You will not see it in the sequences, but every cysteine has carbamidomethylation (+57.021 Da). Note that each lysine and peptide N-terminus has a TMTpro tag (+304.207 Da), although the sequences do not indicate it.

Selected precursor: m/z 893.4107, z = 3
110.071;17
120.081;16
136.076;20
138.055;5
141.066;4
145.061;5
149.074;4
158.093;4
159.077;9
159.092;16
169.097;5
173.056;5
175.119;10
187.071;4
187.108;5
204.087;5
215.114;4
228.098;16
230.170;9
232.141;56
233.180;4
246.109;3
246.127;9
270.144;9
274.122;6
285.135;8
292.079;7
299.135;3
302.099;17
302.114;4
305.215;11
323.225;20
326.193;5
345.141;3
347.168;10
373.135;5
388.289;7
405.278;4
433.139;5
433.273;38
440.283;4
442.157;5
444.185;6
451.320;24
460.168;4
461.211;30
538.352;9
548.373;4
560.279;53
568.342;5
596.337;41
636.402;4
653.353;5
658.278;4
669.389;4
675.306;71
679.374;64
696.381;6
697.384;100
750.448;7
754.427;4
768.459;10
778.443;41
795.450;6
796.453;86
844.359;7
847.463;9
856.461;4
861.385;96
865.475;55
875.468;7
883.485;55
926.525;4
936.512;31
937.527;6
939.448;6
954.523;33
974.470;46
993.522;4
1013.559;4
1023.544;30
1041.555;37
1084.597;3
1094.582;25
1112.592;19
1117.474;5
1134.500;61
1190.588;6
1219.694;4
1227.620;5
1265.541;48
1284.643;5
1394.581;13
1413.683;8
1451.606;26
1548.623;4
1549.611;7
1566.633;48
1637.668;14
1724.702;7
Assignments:
- y1, 175.119
- y2, 232.141
- y3, 347.168
- y4, 461.211
- y5, 560.279
- y6, 675.306
- y7, 861.385
- y8, 974.470
- y9, 1134.500
- y10, 1265.541
- y11, 1394.581
- y12, 1451.606
- y13, 1566.633
- y14, 1637.668
- y15, 1724.702
- b1, 433.273
- b2, 596.337
- b3, 697.384
- b4, 796.453
- b5, 883.485
- b6, 954.523
- b7, 1041.555
- b8, 1112.592
- b9, 1227.620
- b10, 1284.643
- b11, 1413.683
- y1-NH3, 158.093
- y2-NH3, 215.114
- y4-NH3, 444.185
- y6-NH3, 658.278
- y7-NH3, 844.359
- y9-NH3, 1117.474
- y13-H2O, 1548.623
- y13-NH3, 1549.611
- b3-H2O, 679.374
- b4-H2O, 778.443
- b5-H2O, 865.475
- b6-H2O, 936.512
- b7-H2O, 1023.544
- b8-H2O, 1094.582
- a1, 405.278
- a2, 568.342
- a3, 669.389
- a4, 768.459
- a6, 926.525
- a7, 1013.559
- a8, 1084.597
- internal SA-H2O, 141.066
- internal N[Deamidated]G-CO, 145.061
- internal SA, 159.077
- internal VS-H2O, 169.097
- internal N[Deamidated]G, 173.056
- internal AN[Deamidated], 187.071
- internal VS, 187.108
- internal SAS-H2O, 228.098
- internal SAS, 246.109
- internal CL-CO, 246.127
- internal CL, 274.122
- internal MC, 292.079
- internal N[Deamidated]GE, 302.099
- internal WD, 302.114
- internal ASAN[Deamidated], 345.141
- internal AN[Deamidated]GE, 373.135
- internal N[Deamidated]GEM, 433.139
- imm. Y, 136.076
- imm. W, 159.092
- whole tag, 305.215
Rank 1: QYTVSASAN[Deamidated]GEMCLWDVNDGR [high, 99%]
Elemental formula: C106[13C]7H173N29[15N]2O40S2; Theoretical neutral mass: 2677.2073 Da; Mass error: +1.1 ppm; Intensity explained: 86%; Bonds covered: 20 of 20; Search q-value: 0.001; Organism: Rattus norvegicus; Neutral mass: 2677.210 Da

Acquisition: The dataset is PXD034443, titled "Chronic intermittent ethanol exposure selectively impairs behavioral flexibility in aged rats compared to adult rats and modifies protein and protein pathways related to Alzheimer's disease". Origin (species): Rattus norvegicus. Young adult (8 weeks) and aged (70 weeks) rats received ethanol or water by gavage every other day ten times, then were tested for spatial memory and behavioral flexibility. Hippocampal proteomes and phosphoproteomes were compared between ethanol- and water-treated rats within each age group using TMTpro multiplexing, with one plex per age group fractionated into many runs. Recorded for this sample: material: hippocampus; time: young adult (8 weeks old at start); tmt mix: ethanol gavage and water gavage rats; fraction: 16. Digestion: trypsin. MS used: Q Exactive HF.